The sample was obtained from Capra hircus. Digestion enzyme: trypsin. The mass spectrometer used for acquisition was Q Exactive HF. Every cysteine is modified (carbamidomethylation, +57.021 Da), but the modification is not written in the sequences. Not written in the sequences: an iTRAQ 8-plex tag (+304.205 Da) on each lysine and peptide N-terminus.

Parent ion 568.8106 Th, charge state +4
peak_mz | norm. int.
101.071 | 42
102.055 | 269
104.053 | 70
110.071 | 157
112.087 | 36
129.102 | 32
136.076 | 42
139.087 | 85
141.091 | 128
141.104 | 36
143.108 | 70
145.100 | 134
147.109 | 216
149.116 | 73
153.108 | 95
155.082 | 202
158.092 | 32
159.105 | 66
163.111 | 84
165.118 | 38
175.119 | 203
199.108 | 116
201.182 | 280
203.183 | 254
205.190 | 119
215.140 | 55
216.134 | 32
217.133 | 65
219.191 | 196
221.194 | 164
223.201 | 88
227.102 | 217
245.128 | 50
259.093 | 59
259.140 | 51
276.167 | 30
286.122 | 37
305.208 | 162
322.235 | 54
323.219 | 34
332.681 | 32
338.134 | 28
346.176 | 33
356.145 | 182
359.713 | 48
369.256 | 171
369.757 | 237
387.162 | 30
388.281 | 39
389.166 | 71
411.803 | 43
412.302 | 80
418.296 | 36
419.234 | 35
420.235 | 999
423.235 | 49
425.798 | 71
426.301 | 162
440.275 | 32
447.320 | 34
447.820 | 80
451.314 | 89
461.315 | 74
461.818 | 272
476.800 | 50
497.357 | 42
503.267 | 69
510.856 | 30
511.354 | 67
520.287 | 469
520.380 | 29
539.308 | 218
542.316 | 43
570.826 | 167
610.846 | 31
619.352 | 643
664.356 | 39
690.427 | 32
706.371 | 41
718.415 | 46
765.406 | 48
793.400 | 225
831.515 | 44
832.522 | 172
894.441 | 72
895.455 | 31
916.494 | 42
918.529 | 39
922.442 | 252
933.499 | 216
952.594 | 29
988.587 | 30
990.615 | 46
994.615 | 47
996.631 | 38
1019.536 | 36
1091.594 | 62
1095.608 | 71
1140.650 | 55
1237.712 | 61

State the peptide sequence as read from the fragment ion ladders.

The uncharged mass of the precursor at m/z 568.8106 (4+) is 2271.213 Da.

Stepping through the y ions from the C-terminus, beginning from water plus a proton (19.018):
y1 175.119: +156.101 = R
y2 276.167: +101.048 = T
y3 423.235: +147.068 = F
y4 520.287: +97.052 = P
y5 952.594: +432.307 = K(+304.21)
y7 1140.650: +188.056 = tentatively G + M, order unknown
y8 1237.712: +97.062 = P
Taking the last y ion from MH+ leaves 1034.51 = an unassigned stretch

b ions, from the N-terminus, starting at a proton (1.007):
b1 420.235: +419.228 = D with the terminal +304.21
b3 664.356: +244.121 = tentatively F + P, or L/I + M, order unknown
b4 793.400: +129.044 = E
b5 922.442: +129.042 = E

The complement of y 1237.712 lies 113.07 from b 922.442: L/I

Putting the steps together: D[244.121 Da]EELP[188.056 Da]KPFTR. This is not a full sequence. Mass does not tell L from I, so L stands for either.

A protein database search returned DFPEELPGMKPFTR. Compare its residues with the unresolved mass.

FP weighs 244.121, for the gap of 244.121.
GM weighs 188.062, for the gap of 188.056.
Calculated mass 2271.218 Da; observed 2271.213 Da.

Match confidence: 99%
Ions assigned: imm E (102.06) | imm M (104.05) | imm R-NH3 (112.09) | y1-NH3 (158.09) | y1 (175.12) | y2-NH3 (259.14) | y2 (276.17) | internal PGM (286.12) | internal PEE-H2O (338.13) | internal PFT (346.18) | internal PEE (356.15) | b1 (420.24) | y3 (423.24) | y5 2+ (476.80) | y4-NH3 (503.27) | y4 (520.29) | a2 (539.31) | y6 2+ (542.32) | y7 2+ (570.83) | y8-NH3 2+ (610.85) | y8 2+ (619.35) | b3 (664.36) | a4 (765.41) | b4 (793.40) | b11-H2O 2+ (916.49) | b5 (922.44) | y5 (952.59) | y7 (1140.65) | y8 (1237.71)